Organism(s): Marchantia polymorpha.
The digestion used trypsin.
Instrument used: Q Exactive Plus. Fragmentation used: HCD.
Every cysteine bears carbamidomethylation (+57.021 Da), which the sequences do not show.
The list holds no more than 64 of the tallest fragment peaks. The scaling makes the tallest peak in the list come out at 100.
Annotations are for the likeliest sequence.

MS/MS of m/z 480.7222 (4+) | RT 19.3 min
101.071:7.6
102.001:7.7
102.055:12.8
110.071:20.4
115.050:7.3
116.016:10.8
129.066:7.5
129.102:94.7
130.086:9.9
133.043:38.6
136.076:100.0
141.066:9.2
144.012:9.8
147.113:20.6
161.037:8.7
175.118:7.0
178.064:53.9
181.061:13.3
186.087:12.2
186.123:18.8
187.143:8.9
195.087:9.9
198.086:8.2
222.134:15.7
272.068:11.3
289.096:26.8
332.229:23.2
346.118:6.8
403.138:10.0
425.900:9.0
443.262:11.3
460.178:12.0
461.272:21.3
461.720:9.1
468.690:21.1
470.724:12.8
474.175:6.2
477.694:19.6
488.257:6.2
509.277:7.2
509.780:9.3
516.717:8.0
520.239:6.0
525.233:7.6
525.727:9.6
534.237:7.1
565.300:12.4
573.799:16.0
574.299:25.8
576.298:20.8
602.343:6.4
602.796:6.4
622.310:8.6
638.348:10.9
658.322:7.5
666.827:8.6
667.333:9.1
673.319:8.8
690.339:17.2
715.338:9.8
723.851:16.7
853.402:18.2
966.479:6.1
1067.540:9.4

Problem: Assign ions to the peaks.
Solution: 136.076: immonium Y; 129.102: y1-H2O; 133.043: a1; 289.096: b2; 332.229: y3; 461.272: y4; 468.690: b10-H2O++; 576.298: y5; 147.113: y1; 110.071: immonium H; 477.694: b10++; 186.123: internal GK; 853.402: y7; 690.339: y6; 723.851: y13++; 222.134: y4-H2O++; 102.055: immonium E; 186.087: internal QG; 443.262: y4-H2O; 272.068: b2-NH3; 403.138: b4; 195.087: internal GH; 130.086: y1-NH3; 715.338: y13-NH3++; 525.727: b11-NH3++; 1067.540: y9; 667.333: y12++ M+1; 673.319: y6-NH3; 666.827: y12++; 622.310: y11-H2O++; 101.071: immonium Q; 525.233: b11-H2O++; 658.322: y12-NH3++; 129.066: internal GA; 115.050: internal GG; 534.237: b11++; 346.118: b3; 602.796: y10++; 474.175: b5; 966.479: y8

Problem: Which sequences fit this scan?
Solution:
* CQGGANAGHTIYNDEGKK, 0.99

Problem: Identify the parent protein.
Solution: Adenylosuccinate synthetase, chloroplastic (PURA, A0A176VFQ6), residues 126 to 143.

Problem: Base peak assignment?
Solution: m/z 136.076 represents immonium Y, namely the immonium ion of tyrosine.

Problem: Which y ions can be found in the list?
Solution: y1, y3, y4, y5, y6, y7, y8, y9, y10, y12 and y13.

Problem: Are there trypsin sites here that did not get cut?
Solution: The sequence shows 1: after K17.